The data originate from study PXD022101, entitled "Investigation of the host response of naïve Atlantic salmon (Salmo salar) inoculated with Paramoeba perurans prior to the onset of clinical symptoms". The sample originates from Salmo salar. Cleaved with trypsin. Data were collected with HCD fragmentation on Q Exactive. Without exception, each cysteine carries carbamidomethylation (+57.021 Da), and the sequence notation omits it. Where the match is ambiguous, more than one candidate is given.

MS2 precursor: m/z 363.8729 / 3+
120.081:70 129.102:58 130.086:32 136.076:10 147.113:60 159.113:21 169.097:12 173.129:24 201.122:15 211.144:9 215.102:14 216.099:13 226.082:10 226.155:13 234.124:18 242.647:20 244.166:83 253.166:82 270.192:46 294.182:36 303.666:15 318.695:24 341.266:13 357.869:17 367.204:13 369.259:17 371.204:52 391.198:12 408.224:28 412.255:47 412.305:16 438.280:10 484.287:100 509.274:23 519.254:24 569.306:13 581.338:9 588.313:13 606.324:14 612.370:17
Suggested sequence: LRVDPTNFK
ID confidence: firm
Monoisotopic mass: 1088.5978 Da
Precursor mass error: -0.9 ppm
Share of listed intensity explained: 66%
Bonds covered: 7 of 8
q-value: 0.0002
Observed mass: 1088.597 Da
Residues the ladder does not order: L1-R2
Peak annotations:
ion	m/z
imm. F	120.081
y1-H2O	129.102
y1-NH3	130.086
y1	147.113
VD internal	215.102
TN internal	216.099
b4²⁺	242.647
b2-NH3	253.166
b2	270.192
y2	294.182
y5²⁺	303.666
a3	341.266
p-H2O³⁺	357.869
b3	369.259
RVD internal	371.204
y3-NH3	391.198
y3	408.224
b4	484.287
y4	509.274
b5	581.338
y5-H2O	588.313
y5	606.324